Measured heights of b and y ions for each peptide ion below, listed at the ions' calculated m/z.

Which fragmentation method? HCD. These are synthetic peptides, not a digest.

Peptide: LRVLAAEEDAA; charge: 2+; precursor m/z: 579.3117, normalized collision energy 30
161.092   0.512 <y2>
270.192   0.091 <b2>
276.119   0.097 <y3>
277.195   0.010 <b5(2+)>
312.713   0.060 <b6(2+)>
369.261   0.071 <b3>
377.235   0.193 <b7(2+)>
405.162   0.043 <y4>
441.756   0.203 <b8(2+)>
482.345   0.464 <b4>
499.269   0.473 <b9(2+)>
534.204   0.015 <y5>
534.788   0.037 <b10(2+)>
553.382   0.582 <b5>
605.241   0.016 <y6>
624.419   0.784 <b6>
676.278   0.009 <y7>
753.462   0.856 <b7>
882.504   0.363 <b8>
997.531   1.000 <b9>
1068.568   0.073 <b10>

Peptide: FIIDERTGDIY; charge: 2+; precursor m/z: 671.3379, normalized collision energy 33
182.081   0.236 <y1>
261.160   0.490 <b2>
295.165   0.046 <y2>
374.244   0.015 <b3>
489.271   0.013 <b4>
524.259   0.019 <b9(2+)>
568.261   0.008 <y5>
618.313   0.003 <b5>
724.362   0.102 <y6>
774.414   0.033 <b6>
853.405   0.616 <y7>
875.462   0.009 <b7>
932.484   0.015 <b8>
968.432   0.535 <y8>
1047.510   0.465 <b9>
1081.516   1.000 <y9>
1160.595   0.053 <b10>
1194.600   0.055 <y10>

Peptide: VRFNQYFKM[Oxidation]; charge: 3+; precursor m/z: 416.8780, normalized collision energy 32
166.053   0.301 <y1>
221.112   0.028 <y3(2+)>
256.177   0.375 <b2>
259.148   0.237 <b4(2+)>
294.148   0.756 <y2>
302.644   0.021 <y4(2+)>
323.177   0.065 <b5(2+)>
403.245   0.219 <b3>
441.217   1.000 <y3>
517.288   0.705 <b4>
575.279   0.015 <y8(2+)>
604.280   0.257 <y4>
645.347   0.563 <b5>
808.410   0.017 <b6>

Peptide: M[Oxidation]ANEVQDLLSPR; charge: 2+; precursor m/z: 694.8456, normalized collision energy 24
175.119   0.030 <y1>
219.080   0.420 <b2>
272.172   0.504 <y2>
333.123   0.156 <b3>
359.204   1.000 <y3>
414.732   0.005 <y7(2+)>
462.165   0.360 <b4>
464.267   0.008 <y8(2+)>
472.288   0.244 <y4>
528.788   0.002 <y9(2+)>
561.234   0.271 <b5>
585.372   0.173 <y5>
585.809   0.053 <y10(2+)>
621.328   0.004 <y11(2+)>
689.292   0.073 <b6>
700.399   0.297 <y6>
804.319   0.057 <b7>
828.457   0.620 <y7>
917.403   0.069 <b8>
927.526   0.325 <y8>
1030.487   0.143 <b9>
1056.568   0.187 <y9>
1117.519   0.074 <b10>
1170.611   0.253 <y10>
1241.648   0.041 <y11>

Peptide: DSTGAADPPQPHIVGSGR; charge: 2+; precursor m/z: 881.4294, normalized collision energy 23
175.119   0.002 <y1>
232.140   0.006 <y2>
319.172   0.003 <y3>
361.135   0.003 <b4>
376.194   0.034 <y4>
432.173   0.035 <b5>
475.262   0.038 <y5>
503.210   0.025 <b6>
524.288   0.002 <y10(2+)>
572.815   1.000 <y11(2+)>
588.346   0.009 <y6>
618.237   0.214 <b7>
630.328   0.020 <y12(2+)>
665.847   0.016 <y13(2+)>
701.365   0.006 <y14(2+)>
715.289   0.002 <b8>
729.876   0.011 <y15(2+)>
780.400   0.015 <y16(2+)>
822.458   0.072 <y8>
823.916   0.059 <y17(2+)>
940.401   0.035 <b10>
1047.569   0.017 <y10>
1144.622   0.274 <y11>
1259.649   0.025 <y12>
1287.596   0.022 <b13>
1330.686   0.010 <y13>
1386.665   0.015 <b14>

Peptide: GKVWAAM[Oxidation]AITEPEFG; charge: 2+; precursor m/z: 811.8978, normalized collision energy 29
186.124   0.069 <b2>
223.108   0.566 <y2>
285.192   0.052 <b3>
352.150   0.061 <y3>
449.203   1.000 <y4>
471.271   0.076 <b4>
523.279   0.039 <b10(2+)>
542.309   0.075 <b5>
578.246   0.042 <y5>
613.346   0.072 <b6>
700.848   0.065 <b13(2+)>
760.381   0.108 <b7>
831.418   0.152 <b8>
944.502   0.306 <b9>
1045.550   0.125 <b10>
1174.593   0.608 <b11>
1400.688   0.212 <b13>